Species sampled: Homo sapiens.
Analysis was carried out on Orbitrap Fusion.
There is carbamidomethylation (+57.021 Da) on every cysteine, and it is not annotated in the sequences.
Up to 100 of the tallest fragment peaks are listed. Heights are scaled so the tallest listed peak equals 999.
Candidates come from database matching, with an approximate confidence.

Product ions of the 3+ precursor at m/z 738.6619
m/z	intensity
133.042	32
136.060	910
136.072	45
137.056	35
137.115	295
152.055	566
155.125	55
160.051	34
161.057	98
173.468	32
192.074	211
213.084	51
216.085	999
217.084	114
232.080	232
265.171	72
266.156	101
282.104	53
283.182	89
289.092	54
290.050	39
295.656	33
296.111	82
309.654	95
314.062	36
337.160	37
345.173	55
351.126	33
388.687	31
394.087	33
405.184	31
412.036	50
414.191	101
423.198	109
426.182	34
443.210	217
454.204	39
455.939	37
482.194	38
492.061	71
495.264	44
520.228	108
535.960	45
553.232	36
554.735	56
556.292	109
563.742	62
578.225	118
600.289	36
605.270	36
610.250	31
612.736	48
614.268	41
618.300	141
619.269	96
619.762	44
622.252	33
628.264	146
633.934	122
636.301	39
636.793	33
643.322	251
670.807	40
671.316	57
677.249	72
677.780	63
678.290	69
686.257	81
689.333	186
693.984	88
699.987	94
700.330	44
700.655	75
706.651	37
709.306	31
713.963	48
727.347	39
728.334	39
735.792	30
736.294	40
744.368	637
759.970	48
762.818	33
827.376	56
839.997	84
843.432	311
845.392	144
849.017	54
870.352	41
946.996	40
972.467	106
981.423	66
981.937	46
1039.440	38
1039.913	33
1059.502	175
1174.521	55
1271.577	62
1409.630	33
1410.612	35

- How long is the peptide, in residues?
  The peptide has 20 residues.

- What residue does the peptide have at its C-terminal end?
  K, lysine.

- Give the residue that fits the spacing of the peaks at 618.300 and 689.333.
  The step is 71.033; alanine (A) has residue mass 71.037 and matches it.

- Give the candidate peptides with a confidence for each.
  K[+8.0142]SEAGHASS[+79.9663]PDSEVTSLCQK[+8.0142]
P(correct): 95%

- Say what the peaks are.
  {"133.042": "immonium C(cam)", "137.115": "y1-H2O+", "155.125": "y1+", "265.171": "y2-H2O+", "266.156": "y2-NH3+", "283.182": "y2+", "309.654": "b6++", "337.160": "internal-AGHA", "345.173": "b7++", "388.687": "b8++", "423.198": "b9-H3PO4++", "426.182": "y3-NH3+", "443.210": "y3+", "556.292": "y4+", "578.225": "b11++", "600.289": "b6-H2O+", "612.736": "b12-H2O++", "618.300": "b6+", "636.301": "y11++", "636.793": "y11++ 13C", "643.322": "y5+", "670.807": "y12-H3PO4++", "671.316": "b7-H2O+", "677.249": "b13-H2O++", "686.257": "b13++", "689.333": "b7+", "727.347": "y6-NH3+", "735.792": "b14++", "736.294": "b14++ 13C", "744.368": "y6+", "843.432": "y7+", "845.392": "b9-H3PO4+", "972.467": "y8+", "981.423": "b19-H3PO4++", "981.937": "b19-H3PO4++ 13C", "1059.502": "y9+", "1174.521": "y10+", "1271.577": "y11+"}

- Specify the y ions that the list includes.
  y1, y2, y3, y4, y5, y6, y7, y8, y9, y10 and y11.